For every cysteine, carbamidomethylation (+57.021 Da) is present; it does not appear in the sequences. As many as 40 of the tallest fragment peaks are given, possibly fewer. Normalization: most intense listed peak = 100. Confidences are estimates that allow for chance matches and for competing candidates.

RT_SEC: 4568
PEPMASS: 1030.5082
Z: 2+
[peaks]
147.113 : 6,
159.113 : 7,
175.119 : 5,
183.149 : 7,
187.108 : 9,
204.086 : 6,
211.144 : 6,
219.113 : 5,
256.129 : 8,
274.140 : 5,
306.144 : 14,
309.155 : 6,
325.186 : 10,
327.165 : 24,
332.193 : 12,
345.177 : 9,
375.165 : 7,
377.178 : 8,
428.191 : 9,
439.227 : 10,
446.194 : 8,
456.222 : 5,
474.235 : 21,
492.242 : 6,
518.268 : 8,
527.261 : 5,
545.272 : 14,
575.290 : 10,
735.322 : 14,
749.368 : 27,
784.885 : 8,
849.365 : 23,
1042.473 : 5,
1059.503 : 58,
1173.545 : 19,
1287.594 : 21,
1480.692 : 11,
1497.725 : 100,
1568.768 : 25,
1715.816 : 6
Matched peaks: 1497.725 is y13; 1059.503 is y9; 749.368 is y13++; 1568.768 is y14; 327.165 is b4-H2O; 849.365 is y7; 1287.594 is y11; 474.235 is b5-H2O; 1173.545 is y10; 735.322 is y6; 545.272 is b6-H2O; 306.144 is internal SAF; 332.193 is y3; 1480.692 is y13-NH3; 575.290 is y5; 439.227 is internal PINN; 325.186 is internal PIN; 187.108 is b2; 345.177 is b4; 256.129 is b3-H2O; 784.885 is y14++; 518.268 is y4; 183.149 is internal PI-CO; 159.113 is a2; 1715.816 is y15; 211.144 is internal PI; 147.113 is y1; 492.242 is b5; 1042.473 is y9-NH3; 274.140 is b3; 219.113 is internal AF
Top candidate: SVSAFAPINNPINCGWGQK (near certain, 99%)
Theoretical neutral mass: 2058.9945 Da
Precursor error: +3.5 ppm
Explained intensity: 90%
Taxon: Nasonia vitripennis
Residues whose order the peaks leave open: S1-V2, P7-I8, P11-I12, G17-Q18

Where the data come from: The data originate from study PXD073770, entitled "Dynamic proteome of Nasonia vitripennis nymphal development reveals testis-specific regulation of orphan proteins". The material is from Nasonia vitripennis. Cleaved with trypsin. The instrument was Q Exactive HF.